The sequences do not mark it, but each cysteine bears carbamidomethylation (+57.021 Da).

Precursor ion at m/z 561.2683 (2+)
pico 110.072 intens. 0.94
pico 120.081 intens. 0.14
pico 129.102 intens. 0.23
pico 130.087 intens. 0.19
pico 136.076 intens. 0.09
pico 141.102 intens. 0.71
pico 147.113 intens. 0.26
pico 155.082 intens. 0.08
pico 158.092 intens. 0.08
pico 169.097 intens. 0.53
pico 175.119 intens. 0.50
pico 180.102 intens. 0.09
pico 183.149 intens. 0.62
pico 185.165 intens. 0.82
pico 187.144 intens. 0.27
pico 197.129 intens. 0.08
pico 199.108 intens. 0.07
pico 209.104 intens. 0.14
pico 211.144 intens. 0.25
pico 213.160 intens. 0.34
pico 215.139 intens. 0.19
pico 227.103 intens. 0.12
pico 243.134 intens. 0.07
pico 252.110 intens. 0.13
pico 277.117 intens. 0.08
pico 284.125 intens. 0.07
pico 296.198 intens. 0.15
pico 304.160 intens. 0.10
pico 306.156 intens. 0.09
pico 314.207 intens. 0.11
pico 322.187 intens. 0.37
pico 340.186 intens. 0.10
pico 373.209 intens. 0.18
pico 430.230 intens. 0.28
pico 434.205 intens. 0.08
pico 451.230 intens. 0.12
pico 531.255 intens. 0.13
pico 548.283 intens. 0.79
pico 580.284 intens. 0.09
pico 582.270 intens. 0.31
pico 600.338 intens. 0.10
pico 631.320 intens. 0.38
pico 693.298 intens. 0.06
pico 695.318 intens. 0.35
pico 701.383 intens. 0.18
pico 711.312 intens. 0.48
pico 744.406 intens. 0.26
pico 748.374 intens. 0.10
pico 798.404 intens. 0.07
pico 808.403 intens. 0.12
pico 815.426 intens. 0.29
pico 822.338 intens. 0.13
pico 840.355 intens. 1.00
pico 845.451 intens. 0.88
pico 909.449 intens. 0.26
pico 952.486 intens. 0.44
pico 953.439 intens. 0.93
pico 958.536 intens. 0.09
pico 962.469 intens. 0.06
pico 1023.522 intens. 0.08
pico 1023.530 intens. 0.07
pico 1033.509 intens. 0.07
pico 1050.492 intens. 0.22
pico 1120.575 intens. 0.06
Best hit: APLEEMFER [high, 99%]
Mods: none
Calculated mass: 1120.5223 Da
Intensity explained: 33%
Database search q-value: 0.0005
Labelled peaks: y1 (175.119); y2 (304.160); y3 (451.230); y4 (582.270); y5 (711.312); y6 (840.355); y7 (953.439); y8 (1050.492); b2 (169.097); y1-17 (158.092); y3-17 (434.205); y5-18 (693.298); y6-18 (822.338); a2 (141.102); internal PLE (340.186); Imm-F (120.081)

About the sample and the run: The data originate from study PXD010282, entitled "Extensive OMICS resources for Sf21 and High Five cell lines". Species in the dataset: Spodoptera frugiperda and Trichoplusia ni. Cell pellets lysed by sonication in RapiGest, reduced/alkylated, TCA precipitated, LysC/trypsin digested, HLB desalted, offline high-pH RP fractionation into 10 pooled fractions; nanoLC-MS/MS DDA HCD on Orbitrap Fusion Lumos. The sample: strain: Sf21; material: cells; extract: tryptic peptides, high pH reversed-phase prefractionated; method: MaxQuant Andromeda peak list, HCD FTMS. Cleavage enzyme: trypsin. The software merged each recognised isotope cluster into one peak at charge 1.